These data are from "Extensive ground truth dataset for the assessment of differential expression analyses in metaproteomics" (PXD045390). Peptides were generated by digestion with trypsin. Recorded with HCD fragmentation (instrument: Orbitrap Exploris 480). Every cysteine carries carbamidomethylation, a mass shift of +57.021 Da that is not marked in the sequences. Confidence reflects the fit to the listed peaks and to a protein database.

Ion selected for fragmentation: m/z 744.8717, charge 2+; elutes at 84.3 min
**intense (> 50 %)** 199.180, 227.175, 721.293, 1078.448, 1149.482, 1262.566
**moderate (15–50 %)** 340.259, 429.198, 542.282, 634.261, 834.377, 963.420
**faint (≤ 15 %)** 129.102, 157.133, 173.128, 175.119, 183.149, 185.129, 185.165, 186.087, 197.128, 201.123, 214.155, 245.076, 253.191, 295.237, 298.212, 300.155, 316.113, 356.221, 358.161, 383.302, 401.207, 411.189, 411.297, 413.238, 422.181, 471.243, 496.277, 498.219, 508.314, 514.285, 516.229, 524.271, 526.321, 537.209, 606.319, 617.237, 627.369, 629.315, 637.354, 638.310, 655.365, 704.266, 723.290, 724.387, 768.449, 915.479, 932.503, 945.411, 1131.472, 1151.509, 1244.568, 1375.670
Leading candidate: IILADEISPDSCR - 0.99
Molecular formula: C62H105N17O23S | Precursor mass error: -0.1 ppm | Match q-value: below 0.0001 | Residues whose order the peaks leave open: S11-C12
Peaks accounted for: 175.119 y1; 422.181 y3; 537.209 y4; 634.261 y5; 721.293 y6; 834.377 y7; 963.420 y8; 1078.448 y9; 1149.482 y10; 1262.566 y11; 227.175 b2; 340.259 b3; 411.297 b4; 526.321 b5; 655.365 b6; 768.449 b7; 617.237 y5-NH3; 704.266 y6-NH3; 945.411 y8-H2O; 1131.472 y10-H2O; 1244.568 y11-H2O; 508.314 b5-H2O; 637.354 b6-H2O; 199.180 a2; 383.302 a4; 627.369 a6; 157.133 int LA-CO; 173.128 int IS-CO; 185.129 int LA; 201.123 int IS; 245.076 int DE; 298.212 int ILA; 300.155 int LAD; 316.113 int ADE; 358.161 int DEI; 413.238 int ILAD; 429.198 int LADE